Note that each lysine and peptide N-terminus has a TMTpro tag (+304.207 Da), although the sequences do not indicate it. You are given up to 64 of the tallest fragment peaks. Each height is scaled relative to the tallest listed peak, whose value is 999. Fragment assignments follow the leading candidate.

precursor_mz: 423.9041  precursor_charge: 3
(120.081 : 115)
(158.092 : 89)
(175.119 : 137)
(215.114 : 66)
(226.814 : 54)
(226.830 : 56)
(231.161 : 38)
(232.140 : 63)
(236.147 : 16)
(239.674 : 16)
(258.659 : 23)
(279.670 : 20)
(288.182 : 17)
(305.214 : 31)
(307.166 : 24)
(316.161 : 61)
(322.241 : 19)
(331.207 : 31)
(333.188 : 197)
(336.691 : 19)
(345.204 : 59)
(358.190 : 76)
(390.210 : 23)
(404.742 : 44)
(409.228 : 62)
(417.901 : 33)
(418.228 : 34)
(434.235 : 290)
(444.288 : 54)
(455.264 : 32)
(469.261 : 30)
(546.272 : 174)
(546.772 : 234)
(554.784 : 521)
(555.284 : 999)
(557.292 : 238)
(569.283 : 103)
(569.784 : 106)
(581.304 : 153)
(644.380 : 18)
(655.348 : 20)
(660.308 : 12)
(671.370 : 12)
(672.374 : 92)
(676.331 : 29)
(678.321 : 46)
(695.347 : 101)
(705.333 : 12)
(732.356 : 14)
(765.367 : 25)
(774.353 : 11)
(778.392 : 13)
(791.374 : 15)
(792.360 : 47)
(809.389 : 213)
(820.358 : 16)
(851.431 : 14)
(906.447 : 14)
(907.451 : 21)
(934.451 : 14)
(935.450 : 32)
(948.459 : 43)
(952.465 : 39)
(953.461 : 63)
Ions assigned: 175.119 is y1 +R, 232.140 is y2 +G, 333.188 is y3 +T, 434.235 is y4 +T, 581.304 is y5 +F, 695.347 is y6 +N, 809.389 is y7 +N, 231.161 is b1(2+) +R, 288.182 is b2(2+) +N, 345.204 is b3(2+) +N, 469.261 is b5(2+) +FT, 158.092 is y1-NH3, 215.114 is y2-NH3, 316.161 is y3-NH3, 678.321 is y6-NH3, 791.374 is y7-H2O, 792.360 is y7-NH3, 279.670 is b2-NH3(2+), 672.374 is b3-NH3, 336.691 is b3-NH3(2+), 417.901 is precursor-H2O(3+), 418.228 is precursor-NH3(3+), 120.081 is imm. F, 305.214 is cleaved tag
Peptide candidates:
#1 RNNFTTGR (very strong)
Chemical formula: C47[13C]7H89N17[15N]2O16; Theoretical neutral mass: 1268.6910 Da; Mass error: -0.4 ppm; Intensity explained: 37%; Bond coverage: 7 of 7; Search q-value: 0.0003

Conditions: Enzyme: trypsin. Tandem mass spectra were obtained on Orbitrap Fusion Lumos.